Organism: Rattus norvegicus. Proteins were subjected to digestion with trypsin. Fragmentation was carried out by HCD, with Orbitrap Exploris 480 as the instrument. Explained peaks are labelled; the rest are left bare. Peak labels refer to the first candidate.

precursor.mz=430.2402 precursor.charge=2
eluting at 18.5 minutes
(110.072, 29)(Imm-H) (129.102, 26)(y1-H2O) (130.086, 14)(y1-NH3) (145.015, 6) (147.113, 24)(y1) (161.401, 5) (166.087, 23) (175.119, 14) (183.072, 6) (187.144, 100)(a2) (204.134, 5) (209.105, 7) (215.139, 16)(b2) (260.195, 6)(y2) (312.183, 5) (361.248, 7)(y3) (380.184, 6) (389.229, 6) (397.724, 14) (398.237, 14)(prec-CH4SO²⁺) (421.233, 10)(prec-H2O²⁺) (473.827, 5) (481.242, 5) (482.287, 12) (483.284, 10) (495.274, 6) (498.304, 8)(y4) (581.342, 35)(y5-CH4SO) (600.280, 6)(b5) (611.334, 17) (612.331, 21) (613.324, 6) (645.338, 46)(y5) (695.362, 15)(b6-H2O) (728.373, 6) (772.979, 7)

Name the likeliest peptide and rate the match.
{"TIM(+15.99)HTIK": 0.99}

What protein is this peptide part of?
peptidylprolyl isomerase (Fkbp15, A0A8I6A7U0), residues 914 to 920.

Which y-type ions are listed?
y1, y2, y3, y4 and y5.